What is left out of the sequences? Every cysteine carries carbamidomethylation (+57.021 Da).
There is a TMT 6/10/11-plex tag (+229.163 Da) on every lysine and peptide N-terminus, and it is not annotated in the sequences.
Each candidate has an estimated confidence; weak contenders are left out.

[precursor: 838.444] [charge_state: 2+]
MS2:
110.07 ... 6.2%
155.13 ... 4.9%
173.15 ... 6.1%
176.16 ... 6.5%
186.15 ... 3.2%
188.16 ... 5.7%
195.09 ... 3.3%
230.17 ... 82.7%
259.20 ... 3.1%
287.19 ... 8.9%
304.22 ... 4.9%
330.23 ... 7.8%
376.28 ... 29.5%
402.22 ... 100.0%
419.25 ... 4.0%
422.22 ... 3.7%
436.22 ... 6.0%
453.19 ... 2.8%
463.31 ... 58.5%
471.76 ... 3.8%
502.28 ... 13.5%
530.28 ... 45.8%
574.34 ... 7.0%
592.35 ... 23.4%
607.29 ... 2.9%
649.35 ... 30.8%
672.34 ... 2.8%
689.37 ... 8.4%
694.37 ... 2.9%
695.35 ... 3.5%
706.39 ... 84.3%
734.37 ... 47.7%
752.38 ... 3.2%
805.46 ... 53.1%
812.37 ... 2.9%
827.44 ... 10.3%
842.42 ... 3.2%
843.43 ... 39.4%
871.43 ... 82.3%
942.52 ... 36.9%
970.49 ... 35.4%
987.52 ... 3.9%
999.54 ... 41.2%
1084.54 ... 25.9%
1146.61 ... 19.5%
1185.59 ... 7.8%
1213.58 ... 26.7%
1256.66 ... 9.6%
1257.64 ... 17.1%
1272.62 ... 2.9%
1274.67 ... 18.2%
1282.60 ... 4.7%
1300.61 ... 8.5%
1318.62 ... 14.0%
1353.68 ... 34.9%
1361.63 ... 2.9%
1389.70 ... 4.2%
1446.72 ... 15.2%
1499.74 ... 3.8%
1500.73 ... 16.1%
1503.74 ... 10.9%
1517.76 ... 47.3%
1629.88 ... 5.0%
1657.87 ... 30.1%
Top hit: GDQFGHVNESK
Confidence: secure
Mods: only the fixed ones
Cleavages seen: 10 of 10
Organism: Staphylococcus aureus
Observed mass: 1674.873 Da
Stretches of unproven order: none
Peaks accounted for: 376.28 y1 | 463.31 y2 | 592.35 y3 | 706.39 y4 | 805.46 y5 | 942.52 y6 | 471.76 y6++ | 999.54 y7 | 1146.61 y8 | 1274.67 y9 | 1389.70 y10 | 695.35 y10++ | 287.19 b1 | 402.22 b2 | 530.28 b3 | 734.37 b5 | 871.43 b6 | 436.22 b6++ | 970.49 b7 | 1084.54 b8 | 1213.58 b9 | 607.29 b9++ | 1300.61 b10 | 574.34 y3-H2O | 689.37 y4-NH3 | 1256.66 y9-H2O | 1257.64 y9-NH3 | 1282.60 b10-H2O | 259.20 a1 | 502.28 a3 | 843.43 a6 | 1185.59 a9 | 1272.62 a10 | 195.09 internal GH | 110.07 H immonium | 230.17 whole tag

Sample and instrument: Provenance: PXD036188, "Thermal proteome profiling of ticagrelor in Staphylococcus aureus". The biological material was derived from Staphylococcus aureus. Sample conditions: tmt mix: ticagrelor doses and temperatures (2D thermal proteome profiling). Digestion was done with trypsin. The mass spectrometer was Q Exactive.